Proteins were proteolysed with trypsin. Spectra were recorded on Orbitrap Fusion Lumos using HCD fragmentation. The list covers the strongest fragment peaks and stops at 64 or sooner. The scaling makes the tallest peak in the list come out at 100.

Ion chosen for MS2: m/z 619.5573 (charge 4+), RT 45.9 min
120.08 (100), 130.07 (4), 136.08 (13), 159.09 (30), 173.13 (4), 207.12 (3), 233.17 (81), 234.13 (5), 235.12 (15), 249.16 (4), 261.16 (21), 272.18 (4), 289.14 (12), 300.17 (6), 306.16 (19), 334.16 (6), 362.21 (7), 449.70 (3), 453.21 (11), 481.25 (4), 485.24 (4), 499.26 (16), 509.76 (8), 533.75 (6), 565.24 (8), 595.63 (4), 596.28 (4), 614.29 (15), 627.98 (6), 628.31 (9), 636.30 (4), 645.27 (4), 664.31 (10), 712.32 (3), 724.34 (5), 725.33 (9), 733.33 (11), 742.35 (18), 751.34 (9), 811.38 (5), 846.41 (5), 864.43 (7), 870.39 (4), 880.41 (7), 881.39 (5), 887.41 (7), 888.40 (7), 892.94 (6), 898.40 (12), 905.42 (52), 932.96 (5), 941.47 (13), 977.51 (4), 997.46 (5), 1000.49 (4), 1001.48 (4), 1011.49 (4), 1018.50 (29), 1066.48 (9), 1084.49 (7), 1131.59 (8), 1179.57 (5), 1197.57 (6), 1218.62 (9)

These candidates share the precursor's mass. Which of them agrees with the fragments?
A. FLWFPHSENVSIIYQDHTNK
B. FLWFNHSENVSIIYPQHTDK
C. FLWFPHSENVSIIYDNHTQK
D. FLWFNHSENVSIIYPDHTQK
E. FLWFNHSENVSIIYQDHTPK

A, that is, FLWFPHSENVSIIYQDHTNK. Compare the matched b and y ions: 15 for A, 4 for B, 12 for C, 4 for D and 4 for E.

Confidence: almost certain
Fragment assignments: y3 +TNK (362.21) | y4 +H (499.26) | y5 +D (614.29) | y6 +Q (742.35) | y7 +Y (905.42) | y7(2+) (453.21) | y8 +I (1018.50) | y8(2+) (509.76) | y9 +I (1131.59) | y10 +S (1218.62) | y15(2+) (892.94) | y15(3+) (595.63) | y16(2+) +P (941.47) | y16(3+) (627.98) | b2 +FL (261.16) | y4-H2O (481.25) | y5-H2O (596.28) | y6-H2O (724.34) | y6-NH3 (725.33) | y7-H2O (887.41) | y7-NH3 (888.40) | y8-H2O (1000.49) | y8-NH3 (1001.48) | y16-NH3(2+) (932.96) | b11-NH3(2+) (664.31) | a2 (233.17) | int. PH-CO (207.12) | int. PH (235.12) | int. LW-CO (272.18) | int. LW (300.17) | int. WF-CO (306.16) | int. WF (334.16) | int. PHSEN (565.24) | imm. F (120.08) | imm. Y (136.08) | imm. W (159.09) | y16(3+) 13C (628.31)